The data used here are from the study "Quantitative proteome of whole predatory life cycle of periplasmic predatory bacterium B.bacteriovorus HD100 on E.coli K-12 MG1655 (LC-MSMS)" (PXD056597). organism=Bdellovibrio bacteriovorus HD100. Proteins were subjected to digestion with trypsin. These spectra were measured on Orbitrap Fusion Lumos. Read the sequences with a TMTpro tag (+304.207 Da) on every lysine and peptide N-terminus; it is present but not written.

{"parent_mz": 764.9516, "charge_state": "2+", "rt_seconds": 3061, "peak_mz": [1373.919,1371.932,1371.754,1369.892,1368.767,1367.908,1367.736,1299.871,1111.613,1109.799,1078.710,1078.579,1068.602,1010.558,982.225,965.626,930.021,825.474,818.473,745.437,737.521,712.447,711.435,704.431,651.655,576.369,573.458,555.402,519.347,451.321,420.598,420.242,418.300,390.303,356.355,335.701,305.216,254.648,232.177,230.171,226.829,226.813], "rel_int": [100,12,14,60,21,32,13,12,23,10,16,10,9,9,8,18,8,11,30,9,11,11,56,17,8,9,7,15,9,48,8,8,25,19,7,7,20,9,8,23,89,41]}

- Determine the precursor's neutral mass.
  Take the m/z, subtract 1.00728, multiply what remains by 2, and you get 1527.889 Da.

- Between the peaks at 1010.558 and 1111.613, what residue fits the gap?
  With a residue mass of 101.048, threonine (T) matches the gap of 101.055.

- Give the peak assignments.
  451.321,y1
711.435,y3
825.474,y4
1010.558,y6
1111.613,y7
418.300,b1
519.347,b2
576.369,b3
704.431,b4
818.473,b5
1078.579,b7
390.303,a1
305.216,intact tag

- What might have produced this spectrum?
  ITGQNPYK [confident]